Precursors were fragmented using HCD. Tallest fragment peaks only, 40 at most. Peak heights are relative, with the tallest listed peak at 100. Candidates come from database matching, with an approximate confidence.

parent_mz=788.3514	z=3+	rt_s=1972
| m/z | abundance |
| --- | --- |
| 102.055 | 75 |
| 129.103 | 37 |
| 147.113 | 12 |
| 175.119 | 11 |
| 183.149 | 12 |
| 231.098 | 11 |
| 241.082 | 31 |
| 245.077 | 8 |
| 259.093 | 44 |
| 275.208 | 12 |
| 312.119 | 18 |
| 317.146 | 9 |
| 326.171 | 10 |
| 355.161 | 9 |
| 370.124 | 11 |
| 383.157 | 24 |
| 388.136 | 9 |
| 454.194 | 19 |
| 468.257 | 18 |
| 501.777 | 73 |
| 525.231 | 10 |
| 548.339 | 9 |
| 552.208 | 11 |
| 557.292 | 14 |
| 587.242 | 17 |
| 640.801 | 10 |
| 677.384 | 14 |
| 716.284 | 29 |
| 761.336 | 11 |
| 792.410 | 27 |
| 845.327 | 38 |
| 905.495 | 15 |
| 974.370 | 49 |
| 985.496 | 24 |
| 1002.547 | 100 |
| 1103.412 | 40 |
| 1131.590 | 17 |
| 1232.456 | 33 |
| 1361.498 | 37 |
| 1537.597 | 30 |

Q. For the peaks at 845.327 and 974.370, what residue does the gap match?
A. A residue mass of 129.043, that of glutamate (E), matches the observed gap of 129.043.

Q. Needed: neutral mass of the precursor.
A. It is 2362.032 Da, since (m/z − 1.00728) × 3 gives that value.

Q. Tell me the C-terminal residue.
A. K, lysine.

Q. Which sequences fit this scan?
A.
#1 RDGEEEEEEEEPLDESSVKK [confident, 99%]

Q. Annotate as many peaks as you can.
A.
y1: 147.113
y2: 275.208
y5: 548.339
y6: 677.384
y7: 792.410
y8: 905.495
y9: 1002.547
y9^2: 501.777
y10: 1131.590
b5: 587.242
b6: 716.284
b7: 845.327
b8: 974.370
b9: 1103.412
b9^2: 552.208
b10: 1232.456
b11: 1361.498
y1-18: 129.103
y10-18^2: 557.292
int EE-28: 231.098
int EE-18: 241.082
int DE: 245.077
int EE: 259.093
int PLD: 326.171
int EEE-18: 370.124
int EEE: 388.136
imm. E: 102.055

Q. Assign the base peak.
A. m/z 1002.547, ion y9, the last 9 residues (PLDESSVKK), charge 1+.

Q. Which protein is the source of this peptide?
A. Beta-catenin-like protein 1 (CTNNBL1, Q8WYA6), residues 65 to 84.